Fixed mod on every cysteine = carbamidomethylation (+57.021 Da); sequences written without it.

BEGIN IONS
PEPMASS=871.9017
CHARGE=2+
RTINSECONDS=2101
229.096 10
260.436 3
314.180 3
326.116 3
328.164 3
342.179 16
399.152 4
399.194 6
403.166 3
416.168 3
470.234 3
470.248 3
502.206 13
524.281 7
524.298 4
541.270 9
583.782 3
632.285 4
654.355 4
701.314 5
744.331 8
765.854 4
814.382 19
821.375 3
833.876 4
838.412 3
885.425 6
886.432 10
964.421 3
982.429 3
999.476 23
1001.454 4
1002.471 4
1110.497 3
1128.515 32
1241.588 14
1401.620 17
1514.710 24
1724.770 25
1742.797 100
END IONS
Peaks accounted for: y3 +HDK (399.19); y4 +A (470.23); y5 +A (541.27); y6 +I (654.36); y7 +C (814.38); y8 +A (885.43); y9 +N (999.48); y10 +E (1128.52); y11 +I (1241.59); y12 +C (1401.62); y12(2+) (701.31); y13 +L (1514.71); b2 +NN (229.10); b3 +L (342.18); b4 +C (502.21); b6 +IE (744.33); y9-NH3 (982.43); y10-H2O (1110.50); a3 (314.18); parent (1742.80); int CIE (403.17)
Best hit: NNLCIENACIAAHDK (99%)
Calculated mass: 1741.7876 Da | Matched intensity: 77% | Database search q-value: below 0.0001 | Measured neutral mass: 1741.789 Da | Stretches of unproven order: H13-K15

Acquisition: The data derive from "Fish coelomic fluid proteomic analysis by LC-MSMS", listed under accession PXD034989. The protease here was trypsin. Tandem mass spectra were obtained on timsTOF Pro.